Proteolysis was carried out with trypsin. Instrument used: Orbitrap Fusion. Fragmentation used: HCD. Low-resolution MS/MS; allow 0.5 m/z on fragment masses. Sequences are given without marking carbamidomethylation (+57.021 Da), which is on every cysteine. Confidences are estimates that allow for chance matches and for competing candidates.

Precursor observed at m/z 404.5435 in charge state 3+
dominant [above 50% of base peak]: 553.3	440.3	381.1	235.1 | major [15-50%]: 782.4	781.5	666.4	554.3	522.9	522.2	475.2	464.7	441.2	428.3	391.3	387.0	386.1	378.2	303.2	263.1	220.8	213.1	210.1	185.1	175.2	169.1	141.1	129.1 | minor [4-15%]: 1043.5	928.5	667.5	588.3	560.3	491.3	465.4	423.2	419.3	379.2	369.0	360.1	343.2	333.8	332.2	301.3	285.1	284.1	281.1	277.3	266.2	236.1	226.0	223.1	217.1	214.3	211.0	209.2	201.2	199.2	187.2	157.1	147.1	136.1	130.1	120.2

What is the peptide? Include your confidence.
APDFDLIHQR
Probability: 99%
Other candidates: n/a

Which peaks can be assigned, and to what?
imm F (120.2) | a2 (141.1) | b2 (169.1) | y1 (175.2) | y3^2 (220.8) | y4^2 (277.3) | b3 (284.1) | y2-H2O (285.1) | y2 (303.2) | y5^2 (333.8) | y9^3 (381.1) | b7^2 (387.0) | y6^2 (391.3) | y3-NH3 (423.2) | y3 (440.3) | y3 M+1 (441.2) | y7^2 (464.7) | y8^2 (522.2) | y4 (553.3) | y4 M+1 (554.3) | y5 (666.4) | y5 M+1 (667.5) | y6 (781.5) | y6 M+1 (782.4) | y7 (928.5) | y8 (1043.5)

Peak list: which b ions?
b2, b3 and b7.

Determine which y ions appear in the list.
y1, y2, y3, y4, y5, y6, y7, y8 and y9.

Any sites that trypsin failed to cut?
Count: 0.

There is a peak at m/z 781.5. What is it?
m/z 781.5, ion y6, the last 6 residues (DLIHQR), charge 1+.